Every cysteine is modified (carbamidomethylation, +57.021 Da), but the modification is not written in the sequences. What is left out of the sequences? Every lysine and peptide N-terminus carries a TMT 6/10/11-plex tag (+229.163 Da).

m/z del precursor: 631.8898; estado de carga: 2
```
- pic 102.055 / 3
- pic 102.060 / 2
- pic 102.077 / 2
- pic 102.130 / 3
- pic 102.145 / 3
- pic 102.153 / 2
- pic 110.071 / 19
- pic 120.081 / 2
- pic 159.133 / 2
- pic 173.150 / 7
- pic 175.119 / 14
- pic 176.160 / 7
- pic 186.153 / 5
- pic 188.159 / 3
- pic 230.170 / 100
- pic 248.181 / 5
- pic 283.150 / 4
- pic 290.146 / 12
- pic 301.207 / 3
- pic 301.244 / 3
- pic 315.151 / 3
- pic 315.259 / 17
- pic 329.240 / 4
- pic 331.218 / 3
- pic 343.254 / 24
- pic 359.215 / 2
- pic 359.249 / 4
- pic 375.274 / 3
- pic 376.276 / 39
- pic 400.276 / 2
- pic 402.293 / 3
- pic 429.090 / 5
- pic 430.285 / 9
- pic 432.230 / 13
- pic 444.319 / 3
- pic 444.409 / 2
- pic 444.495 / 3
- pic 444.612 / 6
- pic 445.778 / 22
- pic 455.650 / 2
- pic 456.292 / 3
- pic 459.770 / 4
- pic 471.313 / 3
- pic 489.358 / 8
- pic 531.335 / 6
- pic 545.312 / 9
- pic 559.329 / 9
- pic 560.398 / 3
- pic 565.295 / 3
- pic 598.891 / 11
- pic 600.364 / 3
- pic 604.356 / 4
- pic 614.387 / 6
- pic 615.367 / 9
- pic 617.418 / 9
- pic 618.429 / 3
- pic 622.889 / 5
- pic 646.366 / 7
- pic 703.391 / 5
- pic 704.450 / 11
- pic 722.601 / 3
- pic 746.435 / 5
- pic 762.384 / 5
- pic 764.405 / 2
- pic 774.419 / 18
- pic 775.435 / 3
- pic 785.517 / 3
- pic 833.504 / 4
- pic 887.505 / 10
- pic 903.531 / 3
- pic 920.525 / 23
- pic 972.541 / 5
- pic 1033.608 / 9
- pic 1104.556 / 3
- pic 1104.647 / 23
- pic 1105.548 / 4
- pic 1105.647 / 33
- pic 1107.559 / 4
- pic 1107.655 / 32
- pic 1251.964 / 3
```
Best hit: LSESGAIK
How sure: high, 99%
Other possibilities: none found
Chemical formula: C50[13C]8H101N11[15N]2O17
Intensity explained: 45%
Backbone bonds with an ion: 7 of 7
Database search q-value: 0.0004
Source protein: Phosducin-like protein 3 (Pdcl3, Q4KLJ8)
Measured neutral mass: 1261.765 Da
Order not fixed by the main ion series: none
Ions assigned:
| m/z | ion |
|---|---|
| 102.055 | Imm-E |
| 230.170 | tag ion |
| 315.259 | a1 |
| 343.254 | b1 |
| 359.249 | y1-NH3 |
| 376.276 | y1 |
| 402.293 | a2 |
| 430.285 | b2 |
| 489.358 | y2 |
| 531.335 | a3 |
| 559.329 | b3 |
| 560.398 | y3 |
| 617.418 | y4 |
| 622.889 | precursor-H2O 2+ |
| 646.366 | b4 |
| 704.450 | y5 |
| 774.419 | b6 |
| 887.505 | b7 |
| 920.525 | y7 |

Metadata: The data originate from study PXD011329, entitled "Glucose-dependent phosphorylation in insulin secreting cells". Sample species: Rattus norvegicus. Sample conditions: strain: INS-1E; material: cell lysate; medium: Krebs-Ringer bicarbonate HEPES buffer; multiplexed conditions: high glucose 16.7 mM and low glucose 2.5 mM at 5, 30 and 60 min. Protease: trypsin. The peptides were measured on LTQ Orbitrap Elite.